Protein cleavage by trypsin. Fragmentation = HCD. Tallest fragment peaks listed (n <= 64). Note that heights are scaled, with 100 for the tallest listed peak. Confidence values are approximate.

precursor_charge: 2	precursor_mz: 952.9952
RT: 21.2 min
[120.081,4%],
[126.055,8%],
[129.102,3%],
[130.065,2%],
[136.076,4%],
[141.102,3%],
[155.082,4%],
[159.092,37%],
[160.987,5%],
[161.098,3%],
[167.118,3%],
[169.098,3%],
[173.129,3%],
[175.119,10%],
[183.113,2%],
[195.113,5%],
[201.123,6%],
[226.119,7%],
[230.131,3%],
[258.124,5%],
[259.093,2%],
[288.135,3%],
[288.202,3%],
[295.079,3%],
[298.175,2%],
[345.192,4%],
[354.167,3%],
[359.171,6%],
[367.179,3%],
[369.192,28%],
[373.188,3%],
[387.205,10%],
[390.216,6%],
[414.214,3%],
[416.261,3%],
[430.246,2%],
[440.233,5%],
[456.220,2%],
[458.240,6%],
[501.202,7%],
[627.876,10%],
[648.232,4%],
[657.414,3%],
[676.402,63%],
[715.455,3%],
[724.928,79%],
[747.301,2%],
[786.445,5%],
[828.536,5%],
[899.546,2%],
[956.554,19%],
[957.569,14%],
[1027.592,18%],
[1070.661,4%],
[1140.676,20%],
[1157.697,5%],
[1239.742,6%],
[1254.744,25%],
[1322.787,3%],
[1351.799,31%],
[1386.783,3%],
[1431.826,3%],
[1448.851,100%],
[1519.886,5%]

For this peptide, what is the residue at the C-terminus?
It is arginine (R).

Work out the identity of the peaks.
  175.119 y1
  259.093 b2
  288.202 y2
  354.167 b3-H2O
  416.261 y3
  501.202 b4-H2O
  648.232 b5-H2O
  747.301 b6-H2O
  786.445 y6
  956.554 y8
  1027.592 y9
  1140.676 y10
  1239.742 y11
  1322.787 y12-CH4SO
  1386.783 y12

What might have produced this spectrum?
EELM(ox)M(ox)VLAGLEQLQIR (99%)
Further peaks fit a co-eluting peptide: VTWAPPPSIELTNLLVR, charge 2, m/z 953.55; its peaks: b2 201.123, b3 387.205, b4 458.240, y7 828.536, y8 957.569, y9 1070.661, y10 1157.697, y11 1254.744, y12 1351.799, y13 1448.851, y14 1519.886